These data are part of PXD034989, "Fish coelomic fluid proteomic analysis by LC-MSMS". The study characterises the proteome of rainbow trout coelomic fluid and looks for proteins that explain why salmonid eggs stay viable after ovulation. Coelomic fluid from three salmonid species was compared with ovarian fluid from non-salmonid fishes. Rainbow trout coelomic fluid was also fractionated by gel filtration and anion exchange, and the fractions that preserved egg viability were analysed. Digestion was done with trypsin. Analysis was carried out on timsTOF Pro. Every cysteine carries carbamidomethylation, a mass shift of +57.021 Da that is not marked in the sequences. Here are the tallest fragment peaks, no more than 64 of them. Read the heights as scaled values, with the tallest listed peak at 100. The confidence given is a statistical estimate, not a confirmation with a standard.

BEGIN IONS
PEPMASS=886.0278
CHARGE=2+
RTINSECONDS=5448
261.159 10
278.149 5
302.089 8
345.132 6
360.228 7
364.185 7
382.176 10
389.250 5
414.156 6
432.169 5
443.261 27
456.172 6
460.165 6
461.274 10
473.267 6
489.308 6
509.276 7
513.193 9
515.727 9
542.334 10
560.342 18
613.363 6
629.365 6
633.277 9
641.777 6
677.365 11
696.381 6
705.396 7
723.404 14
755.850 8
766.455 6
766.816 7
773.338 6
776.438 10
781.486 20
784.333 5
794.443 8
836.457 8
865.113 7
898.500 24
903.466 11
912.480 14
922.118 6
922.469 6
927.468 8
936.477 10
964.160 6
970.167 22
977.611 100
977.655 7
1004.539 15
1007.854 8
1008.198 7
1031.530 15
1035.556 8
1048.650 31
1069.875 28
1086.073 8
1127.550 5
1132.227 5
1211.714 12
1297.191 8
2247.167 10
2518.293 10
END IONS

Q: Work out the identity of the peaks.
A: 389.250 -> y3 | 781.486 -> y7 | 977.611 -> y9 | 489.308 -> y9 2+ | 1048.650 -> y10 | 1211.714 -> y11 | 261.159 -> b2 | 360.228 -> b3 | 461.274 -> b4 | 560.342 -> b5 | 723.404 -> b6 | 794.443 -> b7 | 443.261 -> b4-H2O | 542.334 -> b5-H2O | 705.396 -> b6-H2O | 776.438 -> b7-H2O | 364.185 -> int. TVY

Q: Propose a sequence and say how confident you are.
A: FIVTVYAPVPVPVITR [99%]

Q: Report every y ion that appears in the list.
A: y3, y7, y9, y10 and y11.